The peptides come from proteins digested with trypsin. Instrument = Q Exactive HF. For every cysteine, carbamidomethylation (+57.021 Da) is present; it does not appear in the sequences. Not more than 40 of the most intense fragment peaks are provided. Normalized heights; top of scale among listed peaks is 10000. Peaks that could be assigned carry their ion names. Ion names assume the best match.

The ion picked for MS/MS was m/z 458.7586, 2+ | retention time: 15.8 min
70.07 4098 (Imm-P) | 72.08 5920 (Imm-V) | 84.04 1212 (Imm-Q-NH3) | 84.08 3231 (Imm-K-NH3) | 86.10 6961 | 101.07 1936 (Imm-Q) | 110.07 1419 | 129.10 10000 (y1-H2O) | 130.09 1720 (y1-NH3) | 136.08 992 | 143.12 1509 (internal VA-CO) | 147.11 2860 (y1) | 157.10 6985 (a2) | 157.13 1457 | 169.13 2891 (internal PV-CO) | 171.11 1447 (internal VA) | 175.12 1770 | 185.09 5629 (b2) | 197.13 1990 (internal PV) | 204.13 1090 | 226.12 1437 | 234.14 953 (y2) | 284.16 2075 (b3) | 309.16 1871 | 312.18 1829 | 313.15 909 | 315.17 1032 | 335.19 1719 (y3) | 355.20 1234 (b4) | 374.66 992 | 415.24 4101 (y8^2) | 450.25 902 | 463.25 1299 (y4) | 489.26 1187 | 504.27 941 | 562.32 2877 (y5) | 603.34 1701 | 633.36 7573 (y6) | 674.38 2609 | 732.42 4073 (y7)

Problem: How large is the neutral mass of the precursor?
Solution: 915.503 Da. Working: subtract the proton mass 1.00728 from the m/z, then multiply by 2.

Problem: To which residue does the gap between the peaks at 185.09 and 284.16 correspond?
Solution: The gap is 99.07, which matches valine (V), residue mass 99.07.

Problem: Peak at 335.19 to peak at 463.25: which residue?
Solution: Gap 128.06: glutamine (Q), residue mass 128.06.

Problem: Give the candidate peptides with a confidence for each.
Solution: SPVAVQTSK (prob. 99%)

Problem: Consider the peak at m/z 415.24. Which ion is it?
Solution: At m/z 415.24 the ion is y8^2, which denotes the last 8 residues (PVAVQTSK), charge 2+.

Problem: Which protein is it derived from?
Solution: Delta(3,5)-Delta(2,4)-dienoyl-CoA isomerase, mitochondrial (A0A7M7QM24), residues 270 to 278; the same sequence is also encoded elsewhere (other genes: 3).

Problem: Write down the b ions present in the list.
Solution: b2, b3 and b4.

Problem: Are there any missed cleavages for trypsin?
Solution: No site was missed.